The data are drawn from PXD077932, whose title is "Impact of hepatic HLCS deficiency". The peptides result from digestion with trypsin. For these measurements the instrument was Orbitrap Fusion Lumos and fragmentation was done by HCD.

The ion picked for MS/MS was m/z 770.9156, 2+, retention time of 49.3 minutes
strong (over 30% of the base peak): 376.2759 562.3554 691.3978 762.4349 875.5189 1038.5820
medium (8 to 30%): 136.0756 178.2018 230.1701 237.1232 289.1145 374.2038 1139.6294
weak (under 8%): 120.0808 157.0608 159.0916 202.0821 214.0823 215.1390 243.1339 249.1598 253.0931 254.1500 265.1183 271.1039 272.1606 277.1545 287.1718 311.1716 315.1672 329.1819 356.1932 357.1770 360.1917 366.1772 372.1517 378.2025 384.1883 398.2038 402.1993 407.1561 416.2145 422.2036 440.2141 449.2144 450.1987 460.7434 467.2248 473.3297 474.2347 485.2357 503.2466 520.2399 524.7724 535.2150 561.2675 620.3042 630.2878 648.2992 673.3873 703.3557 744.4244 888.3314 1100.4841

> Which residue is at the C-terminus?
Lysine, written K.

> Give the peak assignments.
376.2759 is y1, 562.3554 is y2, 691.3978 is y3, 762.4349 is y4, 875.5189 is y5, 1038.5820 is y6, 1139.6294 is y7, 289.1145 is b4, 402.1993 is b5, 503.2466 is b6, 673.3873 is y3-H2O, 744.4244 is y4-H2O, 157.0608 is b2-H2O, 214.0823 is b3-H2O, 271.1039 is b4-H2O, 384.1883 is b5-H2O, 485.2357 is b6-H2O, 648.2992 is b7-H2O, 374.2038 is a5, 202.0821 is SGG internal, 215.1390 is LT internal, 237.1232 is TY-CO internal, 249.1598 is YI-CO internal, 254.1500 is GLT-H2O internal, 265.1183 is TY internal, 272.1606 is GLT internal, 277.1545 is YI internal, 315.1672 is SGGL internal, 329.1819 is GGLT internal, 360.1917 is LTY-H2O internal, 378.2025 is LTY internal, 136.0756 is imm. Y, 159.0916 is imm. W, 230.1701 is cleaved tag

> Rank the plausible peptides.
SSGGLTYIAEWK[TMT6plex]
Chance of being right: 99%
Could also be: nothing close